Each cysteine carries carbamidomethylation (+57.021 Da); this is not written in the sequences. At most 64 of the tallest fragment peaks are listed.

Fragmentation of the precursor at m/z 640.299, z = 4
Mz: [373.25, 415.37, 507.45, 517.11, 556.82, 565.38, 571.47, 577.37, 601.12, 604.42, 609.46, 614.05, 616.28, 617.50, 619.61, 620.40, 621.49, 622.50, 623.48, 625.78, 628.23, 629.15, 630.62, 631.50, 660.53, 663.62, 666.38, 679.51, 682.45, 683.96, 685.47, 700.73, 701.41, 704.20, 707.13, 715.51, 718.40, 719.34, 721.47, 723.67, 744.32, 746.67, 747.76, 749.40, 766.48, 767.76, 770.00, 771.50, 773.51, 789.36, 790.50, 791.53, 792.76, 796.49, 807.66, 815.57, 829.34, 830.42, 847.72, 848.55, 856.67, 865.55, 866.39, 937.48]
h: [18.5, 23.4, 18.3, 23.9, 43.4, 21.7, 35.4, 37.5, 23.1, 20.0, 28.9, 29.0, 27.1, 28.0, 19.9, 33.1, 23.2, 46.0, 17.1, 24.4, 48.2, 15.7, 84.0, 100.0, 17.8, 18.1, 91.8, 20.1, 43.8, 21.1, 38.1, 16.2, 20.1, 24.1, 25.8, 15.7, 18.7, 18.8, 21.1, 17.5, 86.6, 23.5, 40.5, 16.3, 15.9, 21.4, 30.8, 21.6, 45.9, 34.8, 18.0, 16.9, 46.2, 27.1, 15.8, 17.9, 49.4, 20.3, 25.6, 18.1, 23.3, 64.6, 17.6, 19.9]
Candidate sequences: {"QDEEDEKKSDELPSVYGGIEYK": "strong"}
PTMs: none
Chemical formula: C110H168N26O44
Explained intensity: 14%
Backbone bonds with an ion: 4 of 21
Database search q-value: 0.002
From protein: Small ribosomal subunit protein mS40 (A0A8W8KU82)
Residues: 34-55
Taxon: Magallana gigas
Neutral mass: 2557.167 Da
Residues whose order the peaks leave open: Q1-E3, E4-V15, G18-K22
What each peak is: [(609.46, "y5"), (666.38, "y6"), (829.34, "y7"), (373.25, "b3"), (865.55, "b15++"), (830.42, "y7 iso1")]

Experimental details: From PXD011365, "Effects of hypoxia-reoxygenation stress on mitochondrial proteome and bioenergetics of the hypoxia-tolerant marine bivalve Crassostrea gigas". Sample origin: Magallana gigas. Protease for the digest: trypsin. Fragments were measured at unit resolution, so match them within 0.5 m/z.